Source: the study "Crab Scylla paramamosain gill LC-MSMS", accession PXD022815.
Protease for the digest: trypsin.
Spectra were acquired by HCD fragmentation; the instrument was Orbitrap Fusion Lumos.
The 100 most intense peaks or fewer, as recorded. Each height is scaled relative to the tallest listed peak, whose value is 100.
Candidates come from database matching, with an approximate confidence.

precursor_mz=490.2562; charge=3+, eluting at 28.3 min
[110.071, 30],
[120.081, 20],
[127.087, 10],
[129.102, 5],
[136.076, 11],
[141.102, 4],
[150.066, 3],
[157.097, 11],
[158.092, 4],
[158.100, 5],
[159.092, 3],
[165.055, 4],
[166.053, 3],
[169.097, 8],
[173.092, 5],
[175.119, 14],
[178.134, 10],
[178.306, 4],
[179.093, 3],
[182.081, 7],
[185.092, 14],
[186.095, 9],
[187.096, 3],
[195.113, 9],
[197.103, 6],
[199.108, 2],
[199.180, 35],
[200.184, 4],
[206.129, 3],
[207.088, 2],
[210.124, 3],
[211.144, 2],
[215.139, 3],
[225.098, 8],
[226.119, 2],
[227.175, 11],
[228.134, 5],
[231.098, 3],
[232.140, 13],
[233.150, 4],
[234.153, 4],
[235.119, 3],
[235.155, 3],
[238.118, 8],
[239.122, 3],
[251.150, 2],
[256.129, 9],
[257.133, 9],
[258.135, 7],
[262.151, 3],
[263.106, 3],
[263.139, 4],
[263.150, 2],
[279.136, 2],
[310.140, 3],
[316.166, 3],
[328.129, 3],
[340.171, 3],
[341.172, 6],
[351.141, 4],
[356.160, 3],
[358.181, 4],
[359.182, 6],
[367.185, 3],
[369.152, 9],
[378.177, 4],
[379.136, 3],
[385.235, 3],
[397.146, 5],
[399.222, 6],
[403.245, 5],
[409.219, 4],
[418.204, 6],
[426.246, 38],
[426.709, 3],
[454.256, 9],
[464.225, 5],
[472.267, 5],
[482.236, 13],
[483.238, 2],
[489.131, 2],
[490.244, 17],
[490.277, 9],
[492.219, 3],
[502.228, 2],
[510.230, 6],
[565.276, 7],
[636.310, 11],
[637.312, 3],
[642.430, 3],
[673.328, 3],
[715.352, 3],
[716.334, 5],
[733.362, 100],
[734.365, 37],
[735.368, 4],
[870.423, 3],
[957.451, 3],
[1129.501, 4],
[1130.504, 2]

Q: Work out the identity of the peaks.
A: y1 +R (175.119); y2 +G (232.140); y4 +GE (418.204); y5 +F (565.276); y6 +A (636.310); y7 +P (733.362); y7(2+) (367.185); y8 +H (870.423); y9 +S (957.451); y11 +GD (1129.501); b2 +IL (227.175); y1-NH3 (158.092); y7-H2O (715.352); y7-NH3 (716.334); y7-H2O(2+) (358.181); y8-H2O(2+) (426.709); a2 (199.180); PA-CO internal (141.102); PA internal (169.097); SH-CO internal (197.103); SH-H2O internal (207.088); SH internal (225.098); HP internal (235.119); PAF internal (316.166); GDSH internal (397.146); LLGD internal (399.222); PAFGE internal (502.228); immonium H (110.071); immonium F (120.081); a2 M+1 (200.184); y6 M+1 (637.312); y7 M+1 (734.365); y7 M+2 (735.368); y11 M+1 (1130.504)

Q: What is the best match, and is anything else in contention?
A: ILLGDSHPAFGEGR (confidence 99%)

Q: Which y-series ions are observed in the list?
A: y1, y2, y4, y5, y6, y7, y8, y9 and y11.

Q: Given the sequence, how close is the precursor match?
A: Error in ppm: -0.2 (calculated m/z 490.2563).